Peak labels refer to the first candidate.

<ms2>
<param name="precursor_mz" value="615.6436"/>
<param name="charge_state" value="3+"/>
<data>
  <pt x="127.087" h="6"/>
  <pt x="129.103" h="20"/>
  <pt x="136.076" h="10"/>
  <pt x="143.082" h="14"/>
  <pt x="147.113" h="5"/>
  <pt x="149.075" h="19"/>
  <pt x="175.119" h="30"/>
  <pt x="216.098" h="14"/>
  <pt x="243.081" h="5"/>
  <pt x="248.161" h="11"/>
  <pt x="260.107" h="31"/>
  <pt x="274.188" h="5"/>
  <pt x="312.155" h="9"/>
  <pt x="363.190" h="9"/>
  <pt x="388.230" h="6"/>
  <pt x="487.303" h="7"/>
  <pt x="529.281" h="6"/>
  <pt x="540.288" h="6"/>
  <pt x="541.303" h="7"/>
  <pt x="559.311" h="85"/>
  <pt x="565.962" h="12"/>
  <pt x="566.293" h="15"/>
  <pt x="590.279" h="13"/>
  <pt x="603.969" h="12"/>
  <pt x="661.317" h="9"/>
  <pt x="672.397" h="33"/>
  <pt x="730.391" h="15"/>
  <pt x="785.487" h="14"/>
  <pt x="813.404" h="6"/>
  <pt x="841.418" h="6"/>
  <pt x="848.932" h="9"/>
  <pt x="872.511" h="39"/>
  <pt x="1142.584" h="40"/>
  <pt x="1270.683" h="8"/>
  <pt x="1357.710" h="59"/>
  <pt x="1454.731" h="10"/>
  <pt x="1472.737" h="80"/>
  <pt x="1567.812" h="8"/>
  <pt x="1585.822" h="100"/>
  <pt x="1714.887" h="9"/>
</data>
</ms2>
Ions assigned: 175.119 y1, 1142.584 y9, 1270.683 y10, 1357.710 y11, 1472.737 y12, 1585.822 y13, 529.281 y13^3, 260.107 b2, 1454.731 y12-H2O, 1567.812 y13-H2O, 848.932 y14-NH3^2, 243.081 b2-NH3
Shortlist: {"MQIDSKPEELDRLDR": "99%"}
PTMs: none; Chemical formula: C76H129N23O28S; Calculated mass: 1843.9098 Da; Error: -0.5 ppm; Matched intensity: 48%; Bonds covered: 6 of 14; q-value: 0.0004; Neutral mass: 1843.909 Da; Residues the ladder does not order: M1-Q2, P7-D14

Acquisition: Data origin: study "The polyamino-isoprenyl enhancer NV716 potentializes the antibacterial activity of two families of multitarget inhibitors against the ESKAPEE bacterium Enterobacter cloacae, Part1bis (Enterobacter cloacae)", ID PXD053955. Sample from Enterobacter cloacae. The sample: strain: ATCC 23355; material: cell lysate; extract: streptavidin enrichment of click-labelled proteins. The peptides come from proteins digested with trypsin. The experiment used Q Exactive Plus as its mass spectrometer. The peak lists were processed by MaxQuant, which moves fragments of known charge to their 1+ m/z.